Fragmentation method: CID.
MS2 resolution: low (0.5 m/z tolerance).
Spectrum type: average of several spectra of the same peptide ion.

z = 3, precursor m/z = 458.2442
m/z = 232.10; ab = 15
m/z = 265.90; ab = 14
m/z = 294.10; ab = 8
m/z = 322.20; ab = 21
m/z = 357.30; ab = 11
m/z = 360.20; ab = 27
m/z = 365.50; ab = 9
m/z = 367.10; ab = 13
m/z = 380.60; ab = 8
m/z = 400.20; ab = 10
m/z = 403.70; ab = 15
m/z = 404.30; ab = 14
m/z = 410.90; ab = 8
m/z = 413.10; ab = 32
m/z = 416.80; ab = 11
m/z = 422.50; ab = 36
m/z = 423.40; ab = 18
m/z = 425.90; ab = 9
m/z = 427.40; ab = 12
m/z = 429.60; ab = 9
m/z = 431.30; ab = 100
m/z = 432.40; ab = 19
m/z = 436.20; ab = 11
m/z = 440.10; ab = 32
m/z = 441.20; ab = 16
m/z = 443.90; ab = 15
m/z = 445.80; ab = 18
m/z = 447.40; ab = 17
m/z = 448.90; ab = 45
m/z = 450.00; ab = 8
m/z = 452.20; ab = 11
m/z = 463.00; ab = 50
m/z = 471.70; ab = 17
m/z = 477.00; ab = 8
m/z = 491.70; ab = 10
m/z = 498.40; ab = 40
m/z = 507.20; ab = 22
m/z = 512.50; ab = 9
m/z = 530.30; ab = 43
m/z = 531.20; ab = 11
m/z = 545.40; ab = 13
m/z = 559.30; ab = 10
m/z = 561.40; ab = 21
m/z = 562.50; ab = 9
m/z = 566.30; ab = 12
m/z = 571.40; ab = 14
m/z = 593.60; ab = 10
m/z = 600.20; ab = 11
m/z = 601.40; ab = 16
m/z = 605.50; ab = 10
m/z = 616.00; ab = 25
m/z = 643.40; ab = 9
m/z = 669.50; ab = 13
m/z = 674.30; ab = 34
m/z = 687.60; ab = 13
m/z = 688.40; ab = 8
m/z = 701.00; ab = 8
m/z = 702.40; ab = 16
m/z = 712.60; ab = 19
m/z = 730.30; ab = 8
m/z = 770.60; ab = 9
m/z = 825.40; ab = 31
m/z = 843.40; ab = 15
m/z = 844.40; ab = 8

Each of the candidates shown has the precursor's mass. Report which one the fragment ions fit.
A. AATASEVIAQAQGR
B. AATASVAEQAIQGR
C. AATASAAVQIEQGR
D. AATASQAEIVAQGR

(D)

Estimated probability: 0.99
Peak labels:
ion	m/z
y4	431.30
b10-H2O++	463.00
y5 or b6	530.30
b11-H2O++	498.40
y8++ or b9++	422.50
y3	360.20
y12++	616.00
y4 iso1	432.40
b7	601.40
y2	232.10
b9 or y8	843.40
b12++	571.40
y6	643.40
b8	730.30